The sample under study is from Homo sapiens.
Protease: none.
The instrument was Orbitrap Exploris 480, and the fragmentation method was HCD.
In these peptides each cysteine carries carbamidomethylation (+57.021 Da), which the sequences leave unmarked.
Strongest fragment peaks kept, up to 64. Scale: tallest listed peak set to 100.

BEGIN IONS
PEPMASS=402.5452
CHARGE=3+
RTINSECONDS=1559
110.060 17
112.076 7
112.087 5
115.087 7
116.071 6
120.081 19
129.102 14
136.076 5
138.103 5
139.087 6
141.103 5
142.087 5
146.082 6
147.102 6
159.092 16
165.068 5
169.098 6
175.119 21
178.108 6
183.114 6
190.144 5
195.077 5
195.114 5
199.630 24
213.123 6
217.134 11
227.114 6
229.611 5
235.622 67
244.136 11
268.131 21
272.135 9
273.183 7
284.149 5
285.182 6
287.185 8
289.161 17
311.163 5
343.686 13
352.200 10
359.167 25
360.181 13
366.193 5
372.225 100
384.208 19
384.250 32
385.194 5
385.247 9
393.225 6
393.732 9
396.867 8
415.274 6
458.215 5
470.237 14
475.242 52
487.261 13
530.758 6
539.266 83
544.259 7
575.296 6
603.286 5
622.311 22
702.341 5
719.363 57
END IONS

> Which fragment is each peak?
y1 at 175.12 | y2 at 289.16 | y3 at 475.24 | y4 at 622.31 | y5 at 719.36 | y5++ at 360.18 | y8++ at 539.27 | b4 at 487.26 | b4++ at 244.14 | b6++ at 366.19 | y2-NH3 at 272.14 | y3-NH3 at 458.22 | y3-NH3++ at 229.61 | y5-NH3 at 702.34 | y8-NH3++ at 530.76 | b3-NH3++ at 178.11 | b4-NH3 at 470.24 | b4-NH3++ at 235.62 | b5-NH3++ at 284.15 | precursor-NH3+++ at 396.87 | internal SRD at 359.17 | imm. R-NH3 at 112.09 | imm. F at 120.08 | imm. W at 159.09

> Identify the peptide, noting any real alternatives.
1) KSRDPFWNR, secure

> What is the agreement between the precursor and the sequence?
Theoretical m/z = 402.5440, thus error = +3.0 ppm.

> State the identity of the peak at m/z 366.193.
At m/z 366.193: b6++, corresponding to the first 6 residues (KSRDPF), charge 2+.